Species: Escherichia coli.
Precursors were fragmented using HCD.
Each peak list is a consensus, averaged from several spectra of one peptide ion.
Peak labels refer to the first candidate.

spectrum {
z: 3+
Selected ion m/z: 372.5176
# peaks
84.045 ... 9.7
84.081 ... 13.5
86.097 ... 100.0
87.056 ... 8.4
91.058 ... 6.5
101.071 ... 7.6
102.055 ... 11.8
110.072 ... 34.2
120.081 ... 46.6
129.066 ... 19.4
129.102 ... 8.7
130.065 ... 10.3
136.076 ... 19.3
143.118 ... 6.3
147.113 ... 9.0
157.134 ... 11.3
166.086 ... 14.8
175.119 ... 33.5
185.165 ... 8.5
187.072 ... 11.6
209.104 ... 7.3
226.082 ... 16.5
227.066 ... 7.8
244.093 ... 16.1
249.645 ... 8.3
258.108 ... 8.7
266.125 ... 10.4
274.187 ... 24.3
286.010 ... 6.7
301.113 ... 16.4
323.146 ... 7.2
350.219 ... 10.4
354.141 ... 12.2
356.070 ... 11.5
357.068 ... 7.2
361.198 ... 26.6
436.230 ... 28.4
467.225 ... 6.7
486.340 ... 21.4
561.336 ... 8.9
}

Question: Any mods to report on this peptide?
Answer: None to report.

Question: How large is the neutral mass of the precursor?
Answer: A neutral mass of 1114.531 Da follows from (m/z − 1.00728) × 3.

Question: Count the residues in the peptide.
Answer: It contains 9 residues.

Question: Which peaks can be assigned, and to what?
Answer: 86.097 [imm(L/I)], 87.056 [imm(N)], 101.071 [a2], 110.072 [imm(H)], 120.081 [imm(F)], 129.066 [b2], 175.119 [y1], 209.104 [int(AH)], 266.125 [b3], 361.198 [y2]

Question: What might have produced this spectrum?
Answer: GAHLFNDWR
Estimated confidence: secure

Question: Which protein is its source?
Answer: 3-isopropylmalate dehydratase small subunit (leuD, P30126), residues 40 to 48.

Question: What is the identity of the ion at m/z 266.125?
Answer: The peak at m/z 266.125 belongs to b3, i.e. the first 3 residues (GAH), charge 1+.

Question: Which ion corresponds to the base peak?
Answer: At m/z 86.097: imm(L/I), corresponding to the immonium ion of leucine or isoleucine.

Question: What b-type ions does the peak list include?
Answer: b2 and b3.